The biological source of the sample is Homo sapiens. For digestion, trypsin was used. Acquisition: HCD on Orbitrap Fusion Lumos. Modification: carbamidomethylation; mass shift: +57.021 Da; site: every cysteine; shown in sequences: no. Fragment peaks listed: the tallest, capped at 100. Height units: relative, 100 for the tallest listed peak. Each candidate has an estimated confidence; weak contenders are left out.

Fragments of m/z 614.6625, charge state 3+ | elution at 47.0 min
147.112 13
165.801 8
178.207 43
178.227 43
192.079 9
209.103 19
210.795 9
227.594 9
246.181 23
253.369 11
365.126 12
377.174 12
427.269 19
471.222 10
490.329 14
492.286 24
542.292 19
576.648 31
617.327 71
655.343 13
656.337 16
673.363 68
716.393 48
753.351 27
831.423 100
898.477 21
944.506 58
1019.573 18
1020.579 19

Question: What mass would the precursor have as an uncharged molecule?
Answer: 1840.966 Da, i.e. (m/z − 1.00728) × 3.

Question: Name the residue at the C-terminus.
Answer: K, that is, lysine.

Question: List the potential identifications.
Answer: KGAAVDGGK(+114.04)LDVGNAEVK [0.99]

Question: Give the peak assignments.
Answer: 147.112 y1, 246.181 y2, 427.269 b5, 542.292 b6, 617.327 y6, 656.337 b8, 716.393 y7, 831.423 y8, 898.477 b9, 944.506 y9

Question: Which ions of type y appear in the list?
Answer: y1, y2, y6, y7, y8 and y9.

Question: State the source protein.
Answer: B-cell receptor-associated protein 31 (BCAP31, P51572), residues 159 to 176.